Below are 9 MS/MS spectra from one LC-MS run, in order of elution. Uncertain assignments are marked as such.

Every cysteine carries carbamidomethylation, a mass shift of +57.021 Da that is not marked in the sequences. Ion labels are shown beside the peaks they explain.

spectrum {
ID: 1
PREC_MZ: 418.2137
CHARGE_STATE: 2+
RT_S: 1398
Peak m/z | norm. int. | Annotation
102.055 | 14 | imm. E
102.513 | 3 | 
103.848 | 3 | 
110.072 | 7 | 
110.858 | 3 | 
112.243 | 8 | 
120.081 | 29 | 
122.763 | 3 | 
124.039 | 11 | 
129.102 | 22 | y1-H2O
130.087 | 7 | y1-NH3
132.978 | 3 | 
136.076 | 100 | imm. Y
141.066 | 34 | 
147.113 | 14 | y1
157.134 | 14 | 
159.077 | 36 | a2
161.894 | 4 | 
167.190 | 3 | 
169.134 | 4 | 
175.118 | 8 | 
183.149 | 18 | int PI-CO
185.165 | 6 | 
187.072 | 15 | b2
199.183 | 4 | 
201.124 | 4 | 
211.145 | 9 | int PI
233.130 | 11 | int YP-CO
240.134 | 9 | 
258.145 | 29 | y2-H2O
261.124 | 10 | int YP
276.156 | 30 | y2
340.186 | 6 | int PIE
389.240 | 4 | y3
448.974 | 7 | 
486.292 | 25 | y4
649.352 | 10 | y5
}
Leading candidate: GEYPIEK (confidence 90%)
Mods: none
Calculated monoisotopic mass: 834.4123 Da
Explained intensity: 68%

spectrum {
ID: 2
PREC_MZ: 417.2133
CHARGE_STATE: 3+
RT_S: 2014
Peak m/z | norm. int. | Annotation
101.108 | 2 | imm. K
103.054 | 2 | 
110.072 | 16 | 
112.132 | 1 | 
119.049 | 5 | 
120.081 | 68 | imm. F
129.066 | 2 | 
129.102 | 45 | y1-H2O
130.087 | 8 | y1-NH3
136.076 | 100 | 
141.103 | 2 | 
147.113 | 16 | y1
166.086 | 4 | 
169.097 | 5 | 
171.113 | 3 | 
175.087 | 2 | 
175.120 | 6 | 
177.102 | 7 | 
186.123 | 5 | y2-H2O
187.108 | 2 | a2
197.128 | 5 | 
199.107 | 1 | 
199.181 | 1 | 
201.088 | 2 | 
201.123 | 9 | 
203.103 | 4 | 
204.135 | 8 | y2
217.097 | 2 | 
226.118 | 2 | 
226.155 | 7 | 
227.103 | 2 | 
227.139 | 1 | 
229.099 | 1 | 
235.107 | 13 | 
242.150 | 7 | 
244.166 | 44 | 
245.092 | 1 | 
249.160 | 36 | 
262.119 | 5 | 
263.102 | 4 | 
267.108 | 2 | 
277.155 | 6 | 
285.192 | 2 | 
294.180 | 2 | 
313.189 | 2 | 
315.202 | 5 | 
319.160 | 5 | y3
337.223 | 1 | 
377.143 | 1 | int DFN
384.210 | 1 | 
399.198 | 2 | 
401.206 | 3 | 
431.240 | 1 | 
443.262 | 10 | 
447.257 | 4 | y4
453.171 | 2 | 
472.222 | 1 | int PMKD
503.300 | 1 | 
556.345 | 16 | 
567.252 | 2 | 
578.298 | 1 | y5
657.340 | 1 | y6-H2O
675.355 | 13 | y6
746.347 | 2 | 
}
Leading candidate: VDFNVPMKDGK (confidence 95%)
Mods: none
Calculated monoisotopic mass: 1248.6173 Da
Explained intensity: 33%

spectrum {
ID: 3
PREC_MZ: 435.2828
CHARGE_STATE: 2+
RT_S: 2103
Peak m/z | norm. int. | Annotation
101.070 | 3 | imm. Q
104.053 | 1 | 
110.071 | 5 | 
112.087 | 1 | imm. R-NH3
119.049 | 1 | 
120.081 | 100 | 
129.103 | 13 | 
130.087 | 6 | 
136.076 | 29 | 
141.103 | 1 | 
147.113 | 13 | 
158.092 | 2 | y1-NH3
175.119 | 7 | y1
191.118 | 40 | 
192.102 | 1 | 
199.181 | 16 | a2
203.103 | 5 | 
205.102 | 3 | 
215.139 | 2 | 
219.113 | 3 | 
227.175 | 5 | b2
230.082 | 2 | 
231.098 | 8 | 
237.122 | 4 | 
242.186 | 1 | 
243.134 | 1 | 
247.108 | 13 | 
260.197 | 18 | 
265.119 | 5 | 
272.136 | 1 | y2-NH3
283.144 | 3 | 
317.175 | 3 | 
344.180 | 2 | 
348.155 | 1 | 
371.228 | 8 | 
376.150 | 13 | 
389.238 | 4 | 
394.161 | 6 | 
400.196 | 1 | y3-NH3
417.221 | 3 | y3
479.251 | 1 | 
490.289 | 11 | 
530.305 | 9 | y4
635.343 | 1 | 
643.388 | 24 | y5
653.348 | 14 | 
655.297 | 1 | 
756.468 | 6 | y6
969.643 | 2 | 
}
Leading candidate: IIILQNR (confidence 90%)
Mods: none
Calculated monoisotopic mass: 868.5494 Da
Explained intensity: 18%

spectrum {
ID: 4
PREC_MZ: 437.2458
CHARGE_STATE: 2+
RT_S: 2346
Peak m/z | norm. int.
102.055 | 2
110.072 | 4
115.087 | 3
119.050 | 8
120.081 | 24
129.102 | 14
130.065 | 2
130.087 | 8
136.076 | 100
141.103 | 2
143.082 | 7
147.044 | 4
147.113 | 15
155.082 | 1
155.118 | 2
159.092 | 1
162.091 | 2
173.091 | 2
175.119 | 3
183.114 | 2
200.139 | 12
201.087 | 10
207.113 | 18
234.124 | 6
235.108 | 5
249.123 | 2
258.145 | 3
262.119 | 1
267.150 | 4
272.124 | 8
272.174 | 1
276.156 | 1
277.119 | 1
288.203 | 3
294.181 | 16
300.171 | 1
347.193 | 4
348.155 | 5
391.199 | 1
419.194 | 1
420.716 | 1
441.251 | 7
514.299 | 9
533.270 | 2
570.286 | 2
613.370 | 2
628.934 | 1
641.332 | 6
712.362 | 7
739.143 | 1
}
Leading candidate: unknown

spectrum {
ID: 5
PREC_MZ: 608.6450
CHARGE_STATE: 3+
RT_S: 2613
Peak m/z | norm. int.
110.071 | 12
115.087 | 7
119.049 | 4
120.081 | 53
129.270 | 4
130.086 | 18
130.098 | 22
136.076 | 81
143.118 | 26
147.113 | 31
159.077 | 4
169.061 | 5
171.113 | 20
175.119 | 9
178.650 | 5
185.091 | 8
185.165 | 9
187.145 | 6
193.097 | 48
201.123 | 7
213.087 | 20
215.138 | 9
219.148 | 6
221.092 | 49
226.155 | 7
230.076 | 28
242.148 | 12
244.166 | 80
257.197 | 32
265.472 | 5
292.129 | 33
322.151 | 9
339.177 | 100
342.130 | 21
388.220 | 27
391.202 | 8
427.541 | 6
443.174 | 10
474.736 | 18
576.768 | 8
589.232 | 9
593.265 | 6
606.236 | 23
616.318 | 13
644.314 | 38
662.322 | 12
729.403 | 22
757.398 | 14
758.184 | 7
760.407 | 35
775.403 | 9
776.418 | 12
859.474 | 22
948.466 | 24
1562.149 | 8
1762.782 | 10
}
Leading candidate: no reliable match

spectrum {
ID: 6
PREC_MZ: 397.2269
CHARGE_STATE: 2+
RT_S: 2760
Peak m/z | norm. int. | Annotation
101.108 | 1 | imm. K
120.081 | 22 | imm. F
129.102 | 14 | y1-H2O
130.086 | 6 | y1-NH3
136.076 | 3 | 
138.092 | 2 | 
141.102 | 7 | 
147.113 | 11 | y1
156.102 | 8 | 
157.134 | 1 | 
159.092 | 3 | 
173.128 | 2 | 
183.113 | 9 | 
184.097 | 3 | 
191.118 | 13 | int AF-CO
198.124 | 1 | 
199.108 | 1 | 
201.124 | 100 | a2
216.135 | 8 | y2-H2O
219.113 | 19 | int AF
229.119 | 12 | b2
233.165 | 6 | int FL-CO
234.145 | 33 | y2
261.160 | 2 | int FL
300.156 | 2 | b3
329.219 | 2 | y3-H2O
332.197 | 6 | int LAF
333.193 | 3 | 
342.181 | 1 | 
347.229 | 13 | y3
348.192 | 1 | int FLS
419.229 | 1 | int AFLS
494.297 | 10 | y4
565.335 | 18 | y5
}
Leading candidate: DLAFLSK (confidence 90%)
Mods: none
Calculated monoisotopic mass: 792.4382 Da
Explained intensity: 87%

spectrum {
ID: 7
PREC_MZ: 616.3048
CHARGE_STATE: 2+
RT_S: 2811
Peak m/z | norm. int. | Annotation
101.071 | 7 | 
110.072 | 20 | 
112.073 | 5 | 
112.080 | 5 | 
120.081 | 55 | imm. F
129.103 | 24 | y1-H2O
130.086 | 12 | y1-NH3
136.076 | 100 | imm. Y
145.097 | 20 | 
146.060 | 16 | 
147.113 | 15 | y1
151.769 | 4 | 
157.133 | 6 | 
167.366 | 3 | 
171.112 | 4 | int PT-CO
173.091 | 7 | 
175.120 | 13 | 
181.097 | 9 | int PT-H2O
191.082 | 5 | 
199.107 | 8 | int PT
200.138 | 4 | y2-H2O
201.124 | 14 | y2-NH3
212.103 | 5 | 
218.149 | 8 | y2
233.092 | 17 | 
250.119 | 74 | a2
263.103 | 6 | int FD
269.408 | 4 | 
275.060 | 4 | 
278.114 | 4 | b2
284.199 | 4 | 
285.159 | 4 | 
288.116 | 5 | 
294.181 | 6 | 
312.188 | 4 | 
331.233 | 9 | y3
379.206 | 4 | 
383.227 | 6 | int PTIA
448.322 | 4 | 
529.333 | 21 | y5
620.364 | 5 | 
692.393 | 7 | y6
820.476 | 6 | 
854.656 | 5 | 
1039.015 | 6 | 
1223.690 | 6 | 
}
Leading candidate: NYFDYPTIAK (confidence 90%)
Mods: none
Calculated monoisotopic mass: 1230.5921 Da
Explained intensity: 66%

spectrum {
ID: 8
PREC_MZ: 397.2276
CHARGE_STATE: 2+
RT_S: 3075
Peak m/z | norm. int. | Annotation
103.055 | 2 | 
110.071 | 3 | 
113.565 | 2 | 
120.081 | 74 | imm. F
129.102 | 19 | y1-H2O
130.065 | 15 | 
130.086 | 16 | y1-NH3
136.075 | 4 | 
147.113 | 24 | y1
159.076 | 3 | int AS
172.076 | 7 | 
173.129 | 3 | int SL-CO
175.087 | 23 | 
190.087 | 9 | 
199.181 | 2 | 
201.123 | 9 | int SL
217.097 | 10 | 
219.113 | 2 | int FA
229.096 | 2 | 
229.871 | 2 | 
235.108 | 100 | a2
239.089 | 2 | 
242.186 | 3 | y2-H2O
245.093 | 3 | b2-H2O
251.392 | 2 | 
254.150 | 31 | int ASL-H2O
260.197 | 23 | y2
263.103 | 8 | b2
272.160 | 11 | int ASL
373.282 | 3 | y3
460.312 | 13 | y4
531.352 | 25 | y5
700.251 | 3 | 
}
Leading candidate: DFASLLK (confidence 95%)
Mods: none
Calculated monoisotopic mass: 792.4382 Da
Explained intensity: 81%

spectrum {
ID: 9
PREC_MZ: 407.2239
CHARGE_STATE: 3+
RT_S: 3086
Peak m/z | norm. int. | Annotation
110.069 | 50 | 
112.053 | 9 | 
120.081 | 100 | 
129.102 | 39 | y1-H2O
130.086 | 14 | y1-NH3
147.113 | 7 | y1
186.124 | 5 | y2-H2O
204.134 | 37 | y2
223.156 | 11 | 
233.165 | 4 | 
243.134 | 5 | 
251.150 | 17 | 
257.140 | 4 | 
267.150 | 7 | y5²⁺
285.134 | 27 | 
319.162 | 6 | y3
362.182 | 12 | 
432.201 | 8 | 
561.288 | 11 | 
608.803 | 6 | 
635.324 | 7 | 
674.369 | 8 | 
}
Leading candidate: KEGSTAITLDGK (confidence 90%)
Mods: none
Calculated monoisotopic mass: 1218.6456 Da
Explained intensity: 29%

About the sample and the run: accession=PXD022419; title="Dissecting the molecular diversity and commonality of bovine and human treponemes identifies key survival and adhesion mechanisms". Sample details: organism: Treponema pedis; material: cell pellet. The sample was digested using trypsin. The instrument used was Q Exactive.